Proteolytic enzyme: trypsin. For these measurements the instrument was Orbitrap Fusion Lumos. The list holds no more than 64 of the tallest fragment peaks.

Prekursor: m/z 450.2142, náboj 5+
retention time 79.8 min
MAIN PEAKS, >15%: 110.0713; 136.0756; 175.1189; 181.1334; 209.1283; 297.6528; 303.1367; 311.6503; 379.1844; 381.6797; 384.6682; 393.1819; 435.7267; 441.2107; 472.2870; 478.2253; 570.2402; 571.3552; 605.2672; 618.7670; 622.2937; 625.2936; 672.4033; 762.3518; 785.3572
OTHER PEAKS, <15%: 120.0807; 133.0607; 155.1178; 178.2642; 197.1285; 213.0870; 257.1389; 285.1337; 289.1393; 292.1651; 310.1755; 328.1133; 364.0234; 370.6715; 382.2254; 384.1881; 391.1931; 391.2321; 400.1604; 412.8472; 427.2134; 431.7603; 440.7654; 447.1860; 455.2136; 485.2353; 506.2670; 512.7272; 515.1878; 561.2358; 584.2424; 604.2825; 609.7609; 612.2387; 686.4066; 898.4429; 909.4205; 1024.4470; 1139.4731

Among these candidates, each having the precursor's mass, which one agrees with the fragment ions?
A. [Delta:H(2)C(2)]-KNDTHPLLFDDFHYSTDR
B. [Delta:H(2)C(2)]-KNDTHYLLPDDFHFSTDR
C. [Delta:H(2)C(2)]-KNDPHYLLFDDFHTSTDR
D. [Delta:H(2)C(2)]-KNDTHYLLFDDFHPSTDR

Option B. Matched fragment ions of the b and y series: 8 for A, 23 for B, 5 for C and 14 for D.

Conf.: probable
Interpreted peaks: 110.0713: imm(H), 120.0807: imm(F), 136.0756: imm(Y), 155.1178: b1, 175.1189: y1, 213.0870: int. PD, 257.1389: int. FH-28, 285.1337: int. FH, 303.1367: b5-17^2, 311.6503: b5^2, 328.1133: int. PDD, 381.6797: y6^2, 384.1881: b3, 384.6682: b6-17^2, 391.1931: y3, 393.1819: b6^2, 400.1604: int. DFH, 412.8472: y10^3, 441.2107: b7-17^2, 455.2136: y7^2, 478.2253: y4, 485.2353: b4, 506.2670: b8^2, 512.7272: y8^2, 515.1878: int. DDFH, 561.2358: y9-18^2, 570.2402: y9^2, 604.2825: b5-18, 605.2672: b5-17, 609.7609: y10-18^2, 612.2387: int. PDDFH, 618.7670: y10^2, 622.2937: b5, 625.2936: y5, 762.3518: y6, 785.3572: b6, 898.4429: b7, 909.4205: y7, 1024.4470: y8, 1139.4731: y9